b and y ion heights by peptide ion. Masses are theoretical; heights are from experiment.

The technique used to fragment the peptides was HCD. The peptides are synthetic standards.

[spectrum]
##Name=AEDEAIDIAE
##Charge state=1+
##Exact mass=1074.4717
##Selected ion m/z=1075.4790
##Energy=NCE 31
MZ;norm. int. %;ion
201.087;21;b2
219.098;10;y2
316.114;100;b3
445.157;44;b4
516.194;61;b5
629.278;19;b6
744.305;36;b7
857.389;11;b8

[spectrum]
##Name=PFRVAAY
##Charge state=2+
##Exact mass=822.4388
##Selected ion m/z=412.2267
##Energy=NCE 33
MZ;norm. int. %;ion
182.081;90;y1
250.653;8;b4++
253.118;15;y2
286.171;29;b5++
321.690;5;b6++
401.230;21;b3
500.298;11;b4
571.335;50;b5
579.325;25;y5
642.372;54;b6
726.393;100;y6

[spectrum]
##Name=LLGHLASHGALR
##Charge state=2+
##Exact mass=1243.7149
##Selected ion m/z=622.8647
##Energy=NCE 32
MZ;norm. int. %;ion
175.119;13;y1
227.175;5;b2
284.197;2;b3
288.203;2;y2
359.240;2;y3
412.741;5;y8++
416.262;13;y4
421.256;31;b4
479.267;2;b10++
481.270;36;y9++
509.781;57;y10++
534.340;15;b5
553.320;15;y5
566.323;28;y11++
640.353;38;y6
692.409;3;b7
711.390;100;y7
824.474;77;y8
957.526;2;b10
961.533;7;y9
1018.554;30;y10
1070.611;2;b11
1131.638;2;y11